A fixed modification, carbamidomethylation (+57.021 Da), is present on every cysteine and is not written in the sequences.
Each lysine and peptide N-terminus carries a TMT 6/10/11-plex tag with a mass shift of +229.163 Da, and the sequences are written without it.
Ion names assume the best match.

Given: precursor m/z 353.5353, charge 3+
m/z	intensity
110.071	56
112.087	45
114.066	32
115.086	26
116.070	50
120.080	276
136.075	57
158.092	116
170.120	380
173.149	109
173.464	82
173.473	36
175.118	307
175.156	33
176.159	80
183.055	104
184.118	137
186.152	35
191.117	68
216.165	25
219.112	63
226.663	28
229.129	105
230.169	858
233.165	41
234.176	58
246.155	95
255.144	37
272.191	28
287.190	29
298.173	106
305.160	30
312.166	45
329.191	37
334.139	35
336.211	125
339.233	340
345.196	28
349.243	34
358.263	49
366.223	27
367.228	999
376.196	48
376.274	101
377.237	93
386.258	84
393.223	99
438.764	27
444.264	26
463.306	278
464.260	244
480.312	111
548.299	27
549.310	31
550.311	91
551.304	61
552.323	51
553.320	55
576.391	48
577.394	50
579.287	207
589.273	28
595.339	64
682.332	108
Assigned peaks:
- 175.118: y1
- 246.155: y2
- 393.223: y3
- 464.260: y4
- 579.287: y5
- 367.228: b1
- 184.118: b1^2
- 480.312: b2
- 595.339: b3
- 298.173: b3^2
- 158.092: y1-NH3
- 229.129: y2-NH3
- 376.196: y3-NH3
- 339.233: a1
- 191.117: internal-AF-CO
- 219.112: internal-AF
- 334.139: internal-DAF
- 110.071: Imm-H
- 112.087: Imm-R-NH3
- 120.080: Imm-F
- 230.169: cleaved tag
Proposed peptides:
1) HIDAFAR: 0.99
PTMs: only the fixed ones; Formula: C45[13C]4H76N13[15N]O12; Calculated mass: 1057.5872 Da; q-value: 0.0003; Source protein: Rhodanese domain-containing protein (CTHT_0022760, G0S4G8); Species: Chaetomium thermophilum

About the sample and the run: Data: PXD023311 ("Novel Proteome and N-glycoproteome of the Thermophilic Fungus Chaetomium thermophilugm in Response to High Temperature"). The biological source of the sample is Thermochaetoides thermophila. Sample details: strain: CGMCC 3.17990; material: mycelium; medium: CCM medium; time: 3 days growth; temperature: 30, 50 and 55 °C mixed in one TMT set; fraction: 7. Digestion enzyme: trypsin. Spectra were recorded on Q Exactive Plus using HCD fragmentation.